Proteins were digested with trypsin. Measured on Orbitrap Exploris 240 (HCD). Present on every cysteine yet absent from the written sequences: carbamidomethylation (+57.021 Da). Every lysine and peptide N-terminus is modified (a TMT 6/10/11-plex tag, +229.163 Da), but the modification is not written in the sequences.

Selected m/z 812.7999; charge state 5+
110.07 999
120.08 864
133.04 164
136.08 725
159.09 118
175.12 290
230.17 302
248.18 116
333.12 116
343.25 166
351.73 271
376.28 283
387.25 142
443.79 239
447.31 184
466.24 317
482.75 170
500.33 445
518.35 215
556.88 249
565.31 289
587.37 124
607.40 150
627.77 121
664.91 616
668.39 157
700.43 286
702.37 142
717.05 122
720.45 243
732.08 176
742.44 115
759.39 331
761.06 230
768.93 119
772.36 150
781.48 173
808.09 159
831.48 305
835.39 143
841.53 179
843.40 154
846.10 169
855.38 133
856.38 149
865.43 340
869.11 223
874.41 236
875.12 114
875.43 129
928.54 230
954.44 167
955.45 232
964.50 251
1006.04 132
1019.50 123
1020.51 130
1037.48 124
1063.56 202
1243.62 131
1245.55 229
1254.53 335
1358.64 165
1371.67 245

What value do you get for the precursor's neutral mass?
Computed: 4058.963 Da. Method: (m/z − 1.00728) × 5.

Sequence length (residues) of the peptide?
Its length is 31 residues.

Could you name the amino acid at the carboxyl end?
Arginine (R).

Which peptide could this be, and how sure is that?
KDAILLTDAFDFSDHCLNSALGCYDGHVYQR
Est. probability: 99%

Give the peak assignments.
y1 (175.12) | y3 (466.24) | y4 (565.31) | y5 (702.37) | y6 (759.39) | y7 (874.41) | y8 (1037.48) | y10 (1254.53) | y10^2 (627.77) | b2^2 (351.73) | b3^2 (387.25) | b4^2 (443.79) | b5^2 (500.33) | b6^2 (556.88) | b7^2 (607.40) | b8^2 (664.91) | b9^2 (700.43) | b11^2 (831.48) | b14^2 (1006.04) | H immonium (110.07) | F immonium (120.08) | C(cam) immonium (133.04) | Y immonium (136.08) | intact tag (230.17)

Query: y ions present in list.
y1, y3, y4, y5, y6, y7, y8 and y10.

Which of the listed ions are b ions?
b2, b3, b4, b5, b6, b7, b8, b9, b11 and b14.